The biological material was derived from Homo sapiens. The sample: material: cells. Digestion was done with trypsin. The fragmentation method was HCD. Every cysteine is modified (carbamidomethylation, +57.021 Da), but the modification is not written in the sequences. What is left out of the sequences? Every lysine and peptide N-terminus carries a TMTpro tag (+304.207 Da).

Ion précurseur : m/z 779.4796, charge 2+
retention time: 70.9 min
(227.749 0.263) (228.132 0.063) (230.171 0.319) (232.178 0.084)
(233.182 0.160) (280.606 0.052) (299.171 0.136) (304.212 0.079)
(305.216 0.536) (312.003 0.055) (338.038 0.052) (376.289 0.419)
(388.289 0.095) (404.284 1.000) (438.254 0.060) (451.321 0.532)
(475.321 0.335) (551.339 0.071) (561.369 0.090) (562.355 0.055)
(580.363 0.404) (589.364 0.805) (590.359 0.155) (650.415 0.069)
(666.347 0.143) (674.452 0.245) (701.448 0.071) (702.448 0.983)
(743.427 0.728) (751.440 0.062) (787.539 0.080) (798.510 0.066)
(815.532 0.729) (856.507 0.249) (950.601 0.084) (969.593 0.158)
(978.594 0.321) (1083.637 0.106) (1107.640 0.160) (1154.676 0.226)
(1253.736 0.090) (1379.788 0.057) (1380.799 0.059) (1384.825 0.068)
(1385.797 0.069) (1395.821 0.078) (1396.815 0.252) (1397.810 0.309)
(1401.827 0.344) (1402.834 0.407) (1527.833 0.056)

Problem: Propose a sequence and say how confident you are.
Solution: VANLLYEK
Conf.: secure, 99%

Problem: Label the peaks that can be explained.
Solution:
228.132,internal NL
299.171,internal ANL
305.216,cleaved tag
376.289,a1+
404.284,b1+
451.321,y1+
475.321,b2+
561.369,a3+
562.355,y2-H2O+
580.363,y2+
589.364,b3+
674.452,a4+
702.448,b4+
743.427,y3+
787.539,a5+
798.510,b5-NH3+
815.532,b5+
856.507,y4+
950.601,a6+
969.593,y5+
978.594,b6+
1083.637,y6+
1107.640,b7+
1154.676,y7+

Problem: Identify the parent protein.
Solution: Proteasome subunit beta type-3 (PSMB3, P49720), residues 91 to 98.

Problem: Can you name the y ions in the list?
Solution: y1, y2, y3, y4, y5, y6 and y7.

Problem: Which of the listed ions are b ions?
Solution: b1, b2, b3, b4, b5, b6 and b7.

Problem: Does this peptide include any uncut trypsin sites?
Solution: Missed cleavages: none.